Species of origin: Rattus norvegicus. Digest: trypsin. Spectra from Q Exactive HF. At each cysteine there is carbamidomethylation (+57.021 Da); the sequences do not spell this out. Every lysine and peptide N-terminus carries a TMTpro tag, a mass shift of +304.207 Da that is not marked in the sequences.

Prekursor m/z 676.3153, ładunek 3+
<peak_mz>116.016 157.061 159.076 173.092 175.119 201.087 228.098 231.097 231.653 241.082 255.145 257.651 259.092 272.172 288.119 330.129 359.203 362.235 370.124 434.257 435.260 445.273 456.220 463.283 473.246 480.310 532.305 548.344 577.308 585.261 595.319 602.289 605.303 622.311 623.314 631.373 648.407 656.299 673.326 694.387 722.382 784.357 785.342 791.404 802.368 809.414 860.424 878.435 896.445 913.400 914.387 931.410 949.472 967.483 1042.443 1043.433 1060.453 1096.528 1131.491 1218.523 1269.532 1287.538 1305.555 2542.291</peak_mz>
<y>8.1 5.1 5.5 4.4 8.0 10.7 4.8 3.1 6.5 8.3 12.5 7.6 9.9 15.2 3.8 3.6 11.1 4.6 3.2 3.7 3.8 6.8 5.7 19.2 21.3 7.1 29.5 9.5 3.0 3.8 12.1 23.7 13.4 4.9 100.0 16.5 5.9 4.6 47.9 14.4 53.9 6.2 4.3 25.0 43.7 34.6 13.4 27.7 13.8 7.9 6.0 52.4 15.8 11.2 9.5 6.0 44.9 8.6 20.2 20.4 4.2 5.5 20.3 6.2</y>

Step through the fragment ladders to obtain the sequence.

Since the precursor at m/z 676.3153 has charge 3+, its neutral mass is 2025.924 Da.

y series (read from the C-terminus; start 19.018, water plus a proton):
y1 175.119: +156.101 = R
y2 272.172: +97.053 = P
y3 359.203: +87.031 = S
y4 473.246: +114.043 = N
y5 602.289: +129.043 = E
y6 673.326: +71.037 = A
y7 802.368: +129.042 = E
y8 931.410: +129.042 = E
y9 1060.453: +129.043 = E
y10 1131.491: +71.038 = A
y11 1218.523: +87.032 = S
y12 1305.555: +87.032 = S
From the final y ion to the full peptide (MH+): 721.38 = an open gap

The b-ion series, read from the N-terminus, with a start of 1.007 (one proton):
b1 362.235: +361.228 = G with the terminal +304.21
b2 463.283: +101.048 = T
b3 623.314: +160.031 = C(+57.02)
b4 722.382: +99.068 = V
b5 809.414: +87.032 = S
b6 896.445: +87.031 = S
b7 967.483: +71.038 = A
b8 1096.528: +129.045 = E

The matching peptide is GTCVSSAEEEAENSPR; 2025.923 Da is its calculated mass.

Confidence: 99%
Peaks accounted for: internal SA (159.076), internal AE-CO (173.092), y1 (175.119), internal AE (201.087), internal EE-CO (231.097), internal EE-H2O (241.082), y2-NH3 (255.145), internal EE (259.092), y2 (272.172), internal SAE (288.119), internal AEE (330.129), y3 (359.203), b1 (362.235), b2-H2O (445.273), y4-NH3 (456.220), b2 (463.283), y4 (473.246), y5-NH3 (585.261), a3 (595.319), y5 (602.289), b3-H2O (605.303), b3 (623.314), y6-NH3 (656.299), y6 (673.326), a4 (694.387), b4 (722.382), y7-H2O (784.357), y7-NH3 (785.342), b5-H2O (791.404), y7 (802.368), b5 (809.414), b6-H2O (878.435), b6 (896.445), y8-H2O (913.400), y8-NH3 (914.387), y8 (931.410), b7-H2O (949.472), b7 (967.483), y9-H2O (1042.443), y9-NH3 (1043.433), y9 (1060.453), b8 (1096.528), y10 (1131.491), y11 (1218.523), y12-H2O (1287.538), y12 (1305.555)